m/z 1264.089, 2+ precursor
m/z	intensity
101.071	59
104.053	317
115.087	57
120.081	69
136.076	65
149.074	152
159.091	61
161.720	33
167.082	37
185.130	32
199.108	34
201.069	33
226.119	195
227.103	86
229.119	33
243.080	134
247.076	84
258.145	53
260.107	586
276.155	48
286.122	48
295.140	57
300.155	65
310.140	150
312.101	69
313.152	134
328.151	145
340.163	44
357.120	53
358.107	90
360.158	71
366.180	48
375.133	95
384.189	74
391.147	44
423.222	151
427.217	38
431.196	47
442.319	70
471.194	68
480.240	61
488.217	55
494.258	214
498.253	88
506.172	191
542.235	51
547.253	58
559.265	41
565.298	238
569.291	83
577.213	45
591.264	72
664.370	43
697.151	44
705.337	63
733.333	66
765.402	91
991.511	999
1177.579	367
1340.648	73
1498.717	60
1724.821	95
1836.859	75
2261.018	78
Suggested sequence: MQMDLANPQSAYWPETVAAFEK (confidence 99%)
Mods: none
Elemental formula: C113H167N27O35S2
Theoretical neutral mass: 2526.1559 Da
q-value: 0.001
Neutral mass: 2526.163 Da
Cleavage: one end was not made by the enzyme
Stretches of unproven order: M1-Q2, L5-Q9, S10-A11, P14-E15, E21-K22
Peaks accounted for:
y9 991.511
b2 260.107
y10 1177.579
imm. M 104.053
y5 565.298
y4 494.258
int PQ 226.119
b4 506.172
y3 423.222
int PET-H2O 310.140
int PET 328.151
int PQS 313.152
b2-NH3 243.080
int QMD 375.133
y7 765.402
int PETVA 498.253
int PE 227.103
int MD 247.076
int PETVAA 569.291
int PQSA 384.189
y11 1340.648
int MDL 360.158
imm. F 120.081
int PQSAYW 733.333
int DLA 300.155
imm. Y 136.076
imm. W 159.091
y13 1498.717
imm. Q 101.071
int PQSAY 547.253
int PQS-H2O 295.140
int QMDL 488.217
y2-H2O 258.145
y2 276.155
int MDLA 431.196
b3 391.147
int NPQ 340.163
y6 664.370
int PETV 427.217
int PE-CO 199.108
int DL 229.119
int LA 185.130

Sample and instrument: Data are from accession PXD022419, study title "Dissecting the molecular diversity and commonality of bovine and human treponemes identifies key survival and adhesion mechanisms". The sample: material: cell pellet. For digestion, trypsin was used. Measurements were performed with Q Exactive as the instrument.